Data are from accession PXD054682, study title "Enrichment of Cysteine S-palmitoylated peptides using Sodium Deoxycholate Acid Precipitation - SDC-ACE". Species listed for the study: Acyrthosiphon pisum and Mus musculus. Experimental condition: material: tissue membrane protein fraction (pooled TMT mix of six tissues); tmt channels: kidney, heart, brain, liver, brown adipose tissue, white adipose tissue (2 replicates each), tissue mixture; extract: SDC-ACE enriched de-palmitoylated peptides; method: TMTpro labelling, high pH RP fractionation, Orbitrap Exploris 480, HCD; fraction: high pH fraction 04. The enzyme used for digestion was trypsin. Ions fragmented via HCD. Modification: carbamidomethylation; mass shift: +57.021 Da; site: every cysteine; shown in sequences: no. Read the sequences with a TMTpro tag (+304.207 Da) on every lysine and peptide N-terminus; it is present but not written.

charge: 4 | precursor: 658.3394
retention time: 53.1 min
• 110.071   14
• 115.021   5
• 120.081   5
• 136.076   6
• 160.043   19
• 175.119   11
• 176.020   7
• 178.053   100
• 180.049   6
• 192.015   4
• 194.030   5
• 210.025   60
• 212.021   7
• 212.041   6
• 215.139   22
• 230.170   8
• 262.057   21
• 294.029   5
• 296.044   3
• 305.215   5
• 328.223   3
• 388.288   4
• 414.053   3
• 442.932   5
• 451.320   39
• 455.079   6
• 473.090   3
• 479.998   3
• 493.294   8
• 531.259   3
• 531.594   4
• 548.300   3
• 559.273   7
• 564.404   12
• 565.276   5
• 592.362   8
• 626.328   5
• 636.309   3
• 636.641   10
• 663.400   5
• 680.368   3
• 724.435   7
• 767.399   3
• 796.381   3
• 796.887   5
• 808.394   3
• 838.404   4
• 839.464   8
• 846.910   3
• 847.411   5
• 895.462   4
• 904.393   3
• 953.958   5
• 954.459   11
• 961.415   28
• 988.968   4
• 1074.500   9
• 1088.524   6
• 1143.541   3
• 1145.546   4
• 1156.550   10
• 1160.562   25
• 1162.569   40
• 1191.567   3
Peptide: STVASCMHRQETVDCLK
Est. probability: 99%
PTMs: only the fixed ones | Molecular formula: C96[13C]14H186N28[15N]4O35S3 | From protein: Calcium/calmodulin-dependent protein kinase type II subunit alpha (Camk2a, P11798) | Taxon: Mus musculus | Observed mass: 2629.328 Da | Order not shown by the fragments: S1-T2, S5-E11
Interpreted peaks:
110.071 H immonium
305.215 intact tag
451.320 y1
493.294 b2
531.259 b11^3
531.594 b11^3 M+1
564.404 y2
592.362 b3
636.309 b14^3
663.400 b4
724.435 y3
796.381 b11^2
796.887 b11^2 M+1
838.404 b12-NH3^2
839.464 y4
846.910 b12^2
847.411 b12^2 M+1
953.958 b14^2
954.459 b14^2 M+1